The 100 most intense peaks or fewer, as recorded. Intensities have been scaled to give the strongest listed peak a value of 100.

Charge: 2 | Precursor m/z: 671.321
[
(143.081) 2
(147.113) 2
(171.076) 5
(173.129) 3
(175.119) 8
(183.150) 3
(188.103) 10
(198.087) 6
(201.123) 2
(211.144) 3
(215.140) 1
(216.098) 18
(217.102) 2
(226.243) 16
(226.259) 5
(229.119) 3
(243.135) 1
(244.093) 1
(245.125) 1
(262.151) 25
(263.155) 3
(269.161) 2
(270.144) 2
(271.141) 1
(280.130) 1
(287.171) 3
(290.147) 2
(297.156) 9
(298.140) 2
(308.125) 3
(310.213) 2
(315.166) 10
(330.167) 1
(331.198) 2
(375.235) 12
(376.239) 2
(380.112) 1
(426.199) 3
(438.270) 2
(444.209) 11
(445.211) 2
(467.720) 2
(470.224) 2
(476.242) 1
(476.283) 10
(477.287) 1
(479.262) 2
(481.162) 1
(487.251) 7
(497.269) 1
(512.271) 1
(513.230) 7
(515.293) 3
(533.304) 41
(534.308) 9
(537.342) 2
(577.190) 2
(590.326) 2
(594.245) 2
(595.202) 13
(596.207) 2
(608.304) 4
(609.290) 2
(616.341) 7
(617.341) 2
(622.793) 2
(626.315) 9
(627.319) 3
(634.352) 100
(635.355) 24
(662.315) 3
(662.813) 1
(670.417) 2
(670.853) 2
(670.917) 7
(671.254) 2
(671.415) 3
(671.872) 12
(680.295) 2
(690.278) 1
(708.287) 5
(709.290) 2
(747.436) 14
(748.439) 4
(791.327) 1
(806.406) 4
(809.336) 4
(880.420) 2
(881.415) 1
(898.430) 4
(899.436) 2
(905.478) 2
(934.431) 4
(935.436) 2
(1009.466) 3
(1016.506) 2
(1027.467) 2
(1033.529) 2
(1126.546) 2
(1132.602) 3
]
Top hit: NTVEC(triox)ITGTISR (90%)
Monoisotopic mass: 1340.6242 Da
Intensity explained: 74%
Backbone bonds with an ion: 10 of 11
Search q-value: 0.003
From protein: Ketol-acid reductoisomerase, chloroplastic (At3g58610, Q05758)
Position in protein: 345-356
Protein's organism: Arabidopsis thaliana
Order not fixed by the main ion series: N1-T2
Peak labels:
* 173.129 = internal-TV-CO
* 175.119 = y1
* 188.103 = a2
* 198.087 = b2-H2O
* 201.123 = internal-TV
* 215.140 = internal-IT
* 216.098 = b2
* 217.102 = b2 isotope
* 229.119 = internal-VE
* 245.125 = y2-NH3
* 262.151 = y2
* 263.155 = y2 isotope
* 287.171 = a3
* 297.156 = b3-H2O
* 298.140 = b3-NH3
* 315.166 = b3
* 330.167 = internal-TVE
* 375.235 = y3
* 376.239 = y3 isotope
* 380.112 = internal-VEC(triox)
* 426.199 = b4-H2O
* 444.209 = b4
* 445.211 = b4 isotope
* 476.283 = y4
* 477.287 = y4 isotope
* 481.162 = internal-TVEC(triox)
* 515.293 = y5-H2O
* 533.304 = y5
* 534.308 = y5 isotope
* 577.190 = b5-H2O
* 595.202 = b5
* 596.207 = b5 isotope
* 616.341 = y6-H2O
* 617.341 = y6-H2O isotope
* 634.352 = y6
* 635.355 = y6 isotope
* 662.315 = p-H2O^2+
* 662.813 = p-H2O^2+ isotope
* 680.295 = a6
* 690.278 = b6-H2O
* 708.287 = b6
* 709.290 = b6 isotope
* 747.436 = y7
* 748.439 = y7 isotope
* 791.327 = b7-H2O
* 809.336 = b7
* 880.420 = y8-H2O
* 881.415 = y8-H2O isotope
* 898.430 = y8
* 899.436 = y8 isotope
* 1009.466 = y9-H2O
* 1027.467 = y9
* 1126.546 = y10

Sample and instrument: In terms of species, the sample is from Arabidopsis thaliana. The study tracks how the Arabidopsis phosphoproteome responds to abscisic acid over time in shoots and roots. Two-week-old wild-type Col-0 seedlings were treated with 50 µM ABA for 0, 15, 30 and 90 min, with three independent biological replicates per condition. Sample details: strain: Col-0; genotype: wild type; material: root; treatment: abscisic acid (ABA); dose: 50 µM; time: 0 min; extract: phosphopeptide enrichment (HAMMOC). Enzymatic digestion was performed using trypsin. MS instrument: Q Exactive | fragmentation: HCD.